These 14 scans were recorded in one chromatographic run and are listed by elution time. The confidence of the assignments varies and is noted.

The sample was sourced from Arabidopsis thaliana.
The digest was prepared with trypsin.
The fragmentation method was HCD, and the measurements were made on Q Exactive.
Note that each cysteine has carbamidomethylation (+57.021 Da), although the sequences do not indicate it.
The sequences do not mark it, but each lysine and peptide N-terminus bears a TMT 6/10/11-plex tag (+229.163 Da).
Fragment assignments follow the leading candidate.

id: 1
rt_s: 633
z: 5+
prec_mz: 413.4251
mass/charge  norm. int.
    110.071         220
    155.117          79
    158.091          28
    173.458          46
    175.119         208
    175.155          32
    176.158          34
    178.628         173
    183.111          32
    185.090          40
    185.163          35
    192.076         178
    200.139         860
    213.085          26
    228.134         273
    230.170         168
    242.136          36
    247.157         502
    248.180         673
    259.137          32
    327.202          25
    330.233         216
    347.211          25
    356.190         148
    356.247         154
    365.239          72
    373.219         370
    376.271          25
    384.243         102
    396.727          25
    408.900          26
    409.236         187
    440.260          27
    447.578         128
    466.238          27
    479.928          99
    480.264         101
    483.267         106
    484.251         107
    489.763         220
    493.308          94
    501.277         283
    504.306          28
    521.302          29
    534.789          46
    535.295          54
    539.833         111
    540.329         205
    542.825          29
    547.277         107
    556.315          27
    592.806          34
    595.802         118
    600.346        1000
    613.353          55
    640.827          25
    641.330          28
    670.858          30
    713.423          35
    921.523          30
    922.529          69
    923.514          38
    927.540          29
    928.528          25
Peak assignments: nothing assigned
First choice: unknown

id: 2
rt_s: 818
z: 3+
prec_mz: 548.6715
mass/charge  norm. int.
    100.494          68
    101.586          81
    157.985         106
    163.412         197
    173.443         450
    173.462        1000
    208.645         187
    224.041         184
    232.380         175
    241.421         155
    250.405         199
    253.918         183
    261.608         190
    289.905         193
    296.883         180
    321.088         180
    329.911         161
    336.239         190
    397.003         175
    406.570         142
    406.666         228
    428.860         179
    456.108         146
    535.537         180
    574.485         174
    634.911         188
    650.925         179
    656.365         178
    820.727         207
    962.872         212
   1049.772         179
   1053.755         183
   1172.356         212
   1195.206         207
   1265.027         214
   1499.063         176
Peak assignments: nothing assigned
First choice: unidentified

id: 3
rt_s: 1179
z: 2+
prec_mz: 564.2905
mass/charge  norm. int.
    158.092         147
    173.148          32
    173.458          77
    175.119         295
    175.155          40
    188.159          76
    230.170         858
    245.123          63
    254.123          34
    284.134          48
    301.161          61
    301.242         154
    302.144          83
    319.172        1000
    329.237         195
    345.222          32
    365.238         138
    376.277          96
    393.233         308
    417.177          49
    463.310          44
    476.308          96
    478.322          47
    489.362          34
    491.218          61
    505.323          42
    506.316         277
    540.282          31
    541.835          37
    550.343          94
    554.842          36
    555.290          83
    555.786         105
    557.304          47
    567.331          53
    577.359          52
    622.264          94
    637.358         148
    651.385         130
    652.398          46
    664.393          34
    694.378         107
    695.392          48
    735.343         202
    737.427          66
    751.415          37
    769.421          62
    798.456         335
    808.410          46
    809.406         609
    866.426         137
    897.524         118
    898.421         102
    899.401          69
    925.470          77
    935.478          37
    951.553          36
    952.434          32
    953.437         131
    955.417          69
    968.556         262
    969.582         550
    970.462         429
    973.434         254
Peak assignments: nothing assigned
First choice: not identified

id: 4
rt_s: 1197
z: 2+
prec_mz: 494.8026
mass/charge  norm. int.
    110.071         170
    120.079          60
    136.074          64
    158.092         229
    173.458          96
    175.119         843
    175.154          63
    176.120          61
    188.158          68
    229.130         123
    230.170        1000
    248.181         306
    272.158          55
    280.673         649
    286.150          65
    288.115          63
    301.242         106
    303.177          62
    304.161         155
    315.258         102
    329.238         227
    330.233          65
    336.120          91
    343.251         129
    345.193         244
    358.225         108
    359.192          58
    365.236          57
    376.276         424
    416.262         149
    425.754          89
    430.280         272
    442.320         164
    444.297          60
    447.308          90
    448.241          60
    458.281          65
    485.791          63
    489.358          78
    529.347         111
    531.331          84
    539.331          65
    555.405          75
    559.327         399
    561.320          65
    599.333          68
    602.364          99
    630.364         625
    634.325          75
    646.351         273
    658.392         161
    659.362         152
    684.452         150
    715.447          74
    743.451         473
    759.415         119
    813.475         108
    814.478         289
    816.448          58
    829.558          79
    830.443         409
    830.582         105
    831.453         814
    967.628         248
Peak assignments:
158.09  y1-NH3
175.12  y1
176.12  y1 M+1
229.13  y2-NH3
230.17  whole tag
272.16  internal SAI
315.26  a1
343.25  b1
430.28  y4
444.30  a2
485.79  parent-H2O++
531.33  a3
559.33  b3
630.36  b4
646.35  y6
743.45  b5
814.48  b6
First choice: LESAIAR (confidence 55%)

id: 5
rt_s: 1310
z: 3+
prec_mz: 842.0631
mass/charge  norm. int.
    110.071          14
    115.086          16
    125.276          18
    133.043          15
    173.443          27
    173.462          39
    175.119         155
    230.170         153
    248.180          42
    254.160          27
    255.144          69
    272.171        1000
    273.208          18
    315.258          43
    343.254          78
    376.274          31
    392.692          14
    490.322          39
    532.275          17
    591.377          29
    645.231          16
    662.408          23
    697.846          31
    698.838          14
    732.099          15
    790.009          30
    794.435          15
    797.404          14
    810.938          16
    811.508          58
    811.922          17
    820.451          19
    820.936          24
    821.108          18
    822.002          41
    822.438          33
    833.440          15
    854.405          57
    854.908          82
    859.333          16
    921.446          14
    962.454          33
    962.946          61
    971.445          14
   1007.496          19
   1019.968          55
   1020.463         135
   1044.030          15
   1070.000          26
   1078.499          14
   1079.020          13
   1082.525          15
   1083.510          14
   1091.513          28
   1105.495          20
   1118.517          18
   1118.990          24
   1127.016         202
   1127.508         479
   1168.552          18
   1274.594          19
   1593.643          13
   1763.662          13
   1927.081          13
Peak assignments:
133.04  imm(C(cam))
175.12  y1
230.17  whole tag
254.16  y2-H2O
255.14  y2-NH3
272.17  y2
315.26  a1
343.25  b1
490.32  b2
591.38  b3
662.41  b4
697.85  b10++
822.44  b5
854.41  b13++
854.91  b13++ M+1
962.45  b15++
1019.97  b16++
1127.02  b18++
1127.51  b18++ M+1
First choice: LFTACNACARPTDTDDVDPR (confidence 99%)
Formula: C101[13C]4H167N30[15N]O37S2 | Precursor mass error: -0.4 ppm | Matched intensity: 71% | Cleavages seen: 11 of 19 | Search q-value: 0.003 | Residues whose order the peaks leave open: N6-R10, P11-D13, T14-D15, V17-D18

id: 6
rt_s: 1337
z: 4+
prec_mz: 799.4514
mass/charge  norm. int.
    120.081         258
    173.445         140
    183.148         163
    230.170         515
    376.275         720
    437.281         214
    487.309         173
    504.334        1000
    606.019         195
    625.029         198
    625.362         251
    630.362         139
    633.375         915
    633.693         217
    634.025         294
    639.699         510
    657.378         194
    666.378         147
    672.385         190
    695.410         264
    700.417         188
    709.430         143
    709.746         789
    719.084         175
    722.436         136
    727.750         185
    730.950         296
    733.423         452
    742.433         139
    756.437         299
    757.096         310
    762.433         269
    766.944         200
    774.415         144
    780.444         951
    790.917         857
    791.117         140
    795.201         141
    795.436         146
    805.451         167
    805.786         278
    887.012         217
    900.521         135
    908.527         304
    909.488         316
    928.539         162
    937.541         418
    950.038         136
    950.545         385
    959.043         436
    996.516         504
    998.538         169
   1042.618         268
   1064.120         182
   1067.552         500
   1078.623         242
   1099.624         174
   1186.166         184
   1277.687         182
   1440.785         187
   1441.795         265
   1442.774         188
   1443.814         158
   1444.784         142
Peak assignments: nothing assigned
First choice: unidentified

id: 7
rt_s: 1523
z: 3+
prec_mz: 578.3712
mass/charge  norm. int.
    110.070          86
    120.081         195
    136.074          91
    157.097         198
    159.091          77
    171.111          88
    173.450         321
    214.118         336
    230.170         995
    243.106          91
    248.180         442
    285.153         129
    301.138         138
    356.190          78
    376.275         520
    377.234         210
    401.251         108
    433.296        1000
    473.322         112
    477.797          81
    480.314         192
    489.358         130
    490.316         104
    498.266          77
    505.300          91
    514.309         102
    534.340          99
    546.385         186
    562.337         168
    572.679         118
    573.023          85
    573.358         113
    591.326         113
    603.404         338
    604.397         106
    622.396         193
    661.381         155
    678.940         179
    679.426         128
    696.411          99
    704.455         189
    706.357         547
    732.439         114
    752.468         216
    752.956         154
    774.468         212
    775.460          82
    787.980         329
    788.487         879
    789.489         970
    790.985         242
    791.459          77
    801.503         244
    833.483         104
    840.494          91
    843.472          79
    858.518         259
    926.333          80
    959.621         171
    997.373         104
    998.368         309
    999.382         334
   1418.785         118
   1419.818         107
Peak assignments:
120.08  imm(F)
230.17  whole tag
376.28  y1
377.23  b1
480.31  y4++
490.32  b2
572.68  parent-NH3+++
622.40  y7++
661.38  b4
678.94  y8++
679.43  b8++
774.47  b5
959.62  y4
First choice: FLGNLPEKK (confidence 40%)

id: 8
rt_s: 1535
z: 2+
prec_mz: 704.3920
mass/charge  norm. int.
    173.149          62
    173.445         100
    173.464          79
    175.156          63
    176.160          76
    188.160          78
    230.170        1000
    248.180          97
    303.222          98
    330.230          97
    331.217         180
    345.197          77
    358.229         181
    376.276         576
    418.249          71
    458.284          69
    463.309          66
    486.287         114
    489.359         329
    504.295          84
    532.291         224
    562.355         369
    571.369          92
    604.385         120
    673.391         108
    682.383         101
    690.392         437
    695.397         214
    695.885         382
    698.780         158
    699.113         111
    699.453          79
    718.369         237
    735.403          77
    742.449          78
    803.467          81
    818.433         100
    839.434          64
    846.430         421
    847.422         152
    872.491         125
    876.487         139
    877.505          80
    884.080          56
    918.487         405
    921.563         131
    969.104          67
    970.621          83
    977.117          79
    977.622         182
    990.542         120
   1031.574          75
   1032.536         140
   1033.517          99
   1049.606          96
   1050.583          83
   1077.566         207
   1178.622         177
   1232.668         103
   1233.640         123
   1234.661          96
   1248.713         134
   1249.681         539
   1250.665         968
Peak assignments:
230.17  whole tag
303.22  a1
331.22  b1
376.28  y1
418.25  b2
504.30  a3
532.29  b3
562.36  y2
673.39  y3-NH3
695.89  parent-NH3++
718.37  b4
818.43  a5
846.43  b5
876.49  y4
990.54  y5
1077.57  y6
First choice: TSNWQWK (confidence 85%)
Formula: C60[13C]8H100N14[15N]2O16 | Precursor mass error: -1.3 ppm | Matched intensity: 38% | Cleavages seen: 6 of 6 | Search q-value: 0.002 | Residues whose order the peaks leave open: none

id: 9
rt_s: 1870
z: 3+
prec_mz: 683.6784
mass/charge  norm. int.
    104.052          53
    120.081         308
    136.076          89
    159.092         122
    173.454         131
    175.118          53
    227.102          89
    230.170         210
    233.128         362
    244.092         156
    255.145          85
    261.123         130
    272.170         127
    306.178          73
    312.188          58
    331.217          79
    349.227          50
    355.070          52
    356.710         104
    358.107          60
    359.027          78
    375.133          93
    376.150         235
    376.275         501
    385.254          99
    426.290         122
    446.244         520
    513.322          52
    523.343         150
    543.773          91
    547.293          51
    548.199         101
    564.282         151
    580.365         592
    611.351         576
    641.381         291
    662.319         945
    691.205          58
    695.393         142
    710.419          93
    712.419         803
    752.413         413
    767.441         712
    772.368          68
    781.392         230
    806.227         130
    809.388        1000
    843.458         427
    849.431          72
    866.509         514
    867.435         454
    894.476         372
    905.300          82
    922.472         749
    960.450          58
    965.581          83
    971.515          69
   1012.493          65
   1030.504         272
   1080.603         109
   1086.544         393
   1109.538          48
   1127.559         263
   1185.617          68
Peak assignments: nothing assigned
First choice: no peptide assigned

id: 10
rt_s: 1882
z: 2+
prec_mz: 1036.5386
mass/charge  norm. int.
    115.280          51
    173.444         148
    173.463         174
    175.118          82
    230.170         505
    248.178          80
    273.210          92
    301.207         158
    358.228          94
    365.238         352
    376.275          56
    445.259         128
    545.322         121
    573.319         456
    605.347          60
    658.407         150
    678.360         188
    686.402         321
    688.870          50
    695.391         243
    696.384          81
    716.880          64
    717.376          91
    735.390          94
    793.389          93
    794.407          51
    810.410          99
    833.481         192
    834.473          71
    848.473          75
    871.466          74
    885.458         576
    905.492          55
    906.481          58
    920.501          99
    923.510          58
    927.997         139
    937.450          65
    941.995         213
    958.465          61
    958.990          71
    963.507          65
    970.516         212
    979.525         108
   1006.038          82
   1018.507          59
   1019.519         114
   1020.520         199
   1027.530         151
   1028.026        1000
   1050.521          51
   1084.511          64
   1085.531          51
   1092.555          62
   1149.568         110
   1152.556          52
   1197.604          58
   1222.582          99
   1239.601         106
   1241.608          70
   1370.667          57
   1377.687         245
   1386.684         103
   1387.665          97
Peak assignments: nothing assigned
First choice: not identified

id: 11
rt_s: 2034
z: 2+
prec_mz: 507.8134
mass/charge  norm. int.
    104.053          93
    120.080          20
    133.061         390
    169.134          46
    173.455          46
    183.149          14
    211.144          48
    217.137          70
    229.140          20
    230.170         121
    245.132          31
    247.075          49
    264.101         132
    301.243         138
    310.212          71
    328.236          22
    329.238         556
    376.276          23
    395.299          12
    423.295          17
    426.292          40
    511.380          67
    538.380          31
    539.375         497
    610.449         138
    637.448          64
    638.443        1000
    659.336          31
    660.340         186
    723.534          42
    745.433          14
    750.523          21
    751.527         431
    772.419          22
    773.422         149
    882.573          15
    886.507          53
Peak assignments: nothing assigned
First choice: no peptide assigned

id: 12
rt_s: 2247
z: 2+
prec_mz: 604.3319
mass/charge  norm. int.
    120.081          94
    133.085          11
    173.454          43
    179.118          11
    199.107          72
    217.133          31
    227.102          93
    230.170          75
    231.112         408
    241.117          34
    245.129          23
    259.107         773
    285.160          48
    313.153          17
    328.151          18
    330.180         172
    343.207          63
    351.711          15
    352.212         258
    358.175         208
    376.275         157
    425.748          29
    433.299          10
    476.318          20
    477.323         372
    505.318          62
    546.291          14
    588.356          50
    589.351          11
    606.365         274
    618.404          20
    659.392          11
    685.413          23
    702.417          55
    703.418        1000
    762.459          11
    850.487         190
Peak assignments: nothing assigned
First choice: unidentified

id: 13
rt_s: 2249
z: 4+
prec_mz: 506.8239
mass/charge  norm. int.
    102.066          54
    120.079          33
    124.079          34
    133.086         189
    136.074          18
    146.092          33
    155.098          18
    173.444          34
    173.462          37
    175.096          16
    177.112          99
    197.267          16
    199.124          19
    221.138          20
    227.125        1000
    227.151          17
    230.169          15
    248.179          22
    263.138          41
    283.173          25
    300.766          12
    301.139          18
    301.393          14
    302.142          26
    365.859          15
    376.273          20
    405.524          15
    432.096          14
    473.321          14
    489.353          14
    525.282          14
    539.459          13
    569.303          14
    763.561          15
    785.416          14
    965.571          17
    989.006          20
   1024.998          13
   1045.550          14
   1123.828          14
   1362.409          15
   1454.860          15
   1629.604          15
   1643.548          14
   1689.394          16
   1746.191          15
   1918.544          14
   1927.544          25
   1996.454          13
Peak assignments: nothing assigned
First choice: not identified

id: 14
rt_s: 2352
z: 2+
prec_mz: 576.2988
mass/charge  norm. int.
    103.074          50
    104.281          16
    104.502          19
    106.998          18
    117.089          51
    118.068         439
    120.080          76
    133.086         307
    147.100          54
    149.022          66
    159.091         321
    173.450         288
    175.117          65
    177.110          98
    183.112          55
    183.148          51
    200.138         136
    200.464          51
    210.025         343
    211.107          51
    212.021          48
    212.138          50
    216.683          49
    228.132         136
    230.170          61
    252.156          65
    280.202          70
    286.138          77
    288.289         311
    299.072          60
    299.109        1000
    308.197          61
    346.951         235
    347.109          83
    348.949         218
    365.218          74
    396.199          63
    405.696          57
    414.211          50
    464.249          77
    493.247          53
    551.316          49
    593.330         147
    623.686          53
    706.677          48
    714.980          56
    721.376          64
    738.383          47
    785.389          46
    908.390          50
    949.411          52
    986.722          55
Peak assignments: nothing assigned
First choice: no peptide assigned